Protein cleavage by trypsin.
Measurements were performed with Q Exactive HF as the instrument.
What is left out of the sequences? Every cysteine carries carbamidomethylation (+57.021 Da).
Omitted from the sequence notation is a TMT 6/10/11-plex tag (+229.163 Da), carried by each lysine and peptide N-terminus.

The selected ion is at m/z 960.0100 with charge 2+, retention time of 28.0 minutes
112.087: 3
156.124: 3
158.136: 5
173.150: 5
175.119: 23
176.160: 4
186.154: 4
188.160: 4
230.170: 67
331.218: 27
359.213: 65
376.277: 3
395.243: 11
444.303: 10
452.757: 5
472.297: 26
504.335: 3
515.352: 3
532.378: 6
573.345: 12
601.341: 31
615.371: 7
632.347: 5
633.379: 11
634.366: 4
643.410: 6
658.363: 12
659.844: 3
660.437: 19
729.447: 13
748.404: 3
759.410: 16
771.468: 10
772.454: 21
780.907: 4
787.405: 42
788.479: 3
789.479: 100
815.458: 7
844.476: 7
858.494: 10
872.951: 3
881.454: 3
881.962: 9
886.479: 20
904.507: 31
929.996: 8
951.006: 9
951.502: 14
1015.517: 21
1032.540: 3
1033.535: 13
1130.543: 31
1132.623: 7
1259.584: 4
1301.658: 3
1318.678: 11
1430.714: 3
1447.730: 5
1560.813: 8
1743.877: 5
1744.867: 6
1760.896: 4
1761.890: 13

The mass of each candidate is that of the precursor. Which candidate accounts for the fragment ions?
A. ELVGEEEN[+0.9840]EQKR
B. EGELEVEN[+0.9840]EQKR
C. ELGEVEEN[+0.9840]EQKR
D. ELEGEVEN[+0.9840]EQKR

D, sequence ELEGEVEN[+0.9840]EQKR. Match counts for b and y ions: 17 for A, 18 for B, 18 for C and 21 for D.

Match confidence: very high, 99%
Fragment matches: 112.087 [imm. R-NH3], 175.119 [y1], 230.170 [whole tag], 331.218 [a1], 359.213 [b1], 444.303 [a2], 472.297 [b2], 515.352 [y2-NH3], 532.378 [y2], 573.345 [a3], 601.341 [b3], 615.371 [int EQK], 643.410 [y3-NH3], 658.363 [b4], 659.844 [y9++], 660.437 [y3], 759.410 [a5], 771.468 [y4-H2O], 772.454 [y4-NH3], 780.907 [y11++], 787.405 [b5], 789.479 [y4], 872.951 [b11++], 886.479 [b6], 904.507 [y5], 951.006 [precursor-H2O++], 951.502 [precursor-NH3++], 1015.517 [b7], 1130.543 [b8], 1132.623 [y7], 1259.584 [b9], 1301.658 [y9-NH3], 1318.678 [y9], 1447.730 [y10], 1560.813 [y11]